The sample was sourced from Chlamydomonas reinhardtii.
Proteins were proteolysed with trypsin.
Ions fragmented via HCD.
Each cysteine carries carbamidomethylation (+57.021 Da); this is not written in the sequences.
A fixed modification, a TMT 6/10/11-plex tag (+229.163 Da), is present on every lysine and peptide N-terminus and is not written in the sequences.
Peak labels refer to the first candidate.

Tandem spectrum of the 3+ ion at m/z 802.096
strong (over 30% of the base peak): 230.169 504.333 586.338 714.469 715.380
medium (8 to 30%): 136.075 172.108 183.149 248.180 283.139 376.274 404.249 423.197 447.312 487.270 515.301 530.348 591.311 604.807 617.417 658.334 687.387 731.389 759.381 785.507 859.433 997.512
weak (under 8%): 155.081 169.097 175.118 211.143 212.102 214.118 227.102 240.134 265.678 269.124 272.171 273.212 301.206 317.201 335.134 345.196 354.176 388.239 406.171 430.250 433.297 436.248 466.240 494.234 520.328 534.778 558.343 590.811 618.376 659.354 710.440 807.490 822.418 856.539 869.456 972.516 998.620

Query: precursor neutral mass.
2403.266 Da. Working: subtract the proton mass 1.00728 from the m/z, then multiply by 3.

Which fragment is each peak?
whole tag	230.169
a1	317.201
b1	345.196
y1	376.274
a2	388.239
y2	504.333
b3	515.301
a4	558.343
b4	586.338
y3	618.376
b5	687.387
y13-NH3++	822.418
b7	859.433
b8	972.516

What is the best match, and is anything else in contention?
DAVATGDIEGASVEELNQK
Est. probability: 99%

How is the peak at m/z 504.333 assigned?
That peak, m/z 504.333, is y2: the last 2 residues (QK), charge 1+.

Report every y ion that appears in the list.
y1, y2 and y3.

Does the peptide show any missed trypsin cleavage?
None were missed.